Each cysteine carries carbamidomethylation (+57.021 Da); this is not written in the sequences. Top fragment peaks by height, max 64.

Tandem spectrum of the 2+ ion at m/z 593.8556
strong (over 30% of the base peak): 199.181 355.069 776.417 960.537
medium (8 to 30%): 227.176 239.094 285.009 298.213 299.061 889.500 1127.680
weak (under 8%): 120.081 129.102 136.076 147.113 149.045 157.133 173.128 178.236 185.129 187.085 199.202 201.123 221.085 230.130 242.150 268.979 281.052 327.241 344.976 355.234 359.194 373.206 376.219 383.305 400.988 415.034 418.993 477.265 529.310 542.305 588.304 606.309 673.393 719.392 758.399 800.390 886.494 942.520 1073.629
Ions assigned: 960.537: y_9; 776.417: y_7; 199.181: a_2; 227.176: b_2; 889.500: y_8; 298.213: b_3; 477.265: y_4; 719.392: y_6; 185.129: internal-IA; 157.133: internal-IA-CO; 606.309: y_5; 129.102: y_1-H2O; 942.520: y_9-H2O; 355.234: internal-IALG; 1073.629: y_10; 147.113: y_1; 359.194: y_3-NH3; 376.219: y_3; 588.304: y_5-H2O; 242.150: internal-ALG; 758.399: y_7-H2O
Assignment: LIALGLETQTK (99%)
Modifications: none; Precursor error: -0.2 ppm; Matched intensity: 53%; Bond coverage: 9 of 10; Species: Trichoplusia ni; Neutral mass: 1185.697 Da; Order not shown by the fragments: Q9-T10

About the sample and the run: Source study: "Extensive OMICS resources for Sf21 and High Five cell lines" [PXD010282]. The study's record names Spodoptera frugiperda and Trichoplusia ni. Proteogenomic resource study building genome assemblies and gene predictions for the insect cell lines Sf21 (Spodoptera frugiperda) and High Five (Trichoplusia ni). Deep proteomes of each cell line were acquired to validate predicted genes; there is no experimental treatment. Sample conditions: strain: High Five; material: cells; extract: tryptic peptides, high pH reversed-phase prefractionated; method: MaxQuant Andromeda peak list, HCD FTMS. Digest: trypsin. These are deconvoluted peaks, so an ion of higher charge, the precursor included, can appear at its 1+ m/z.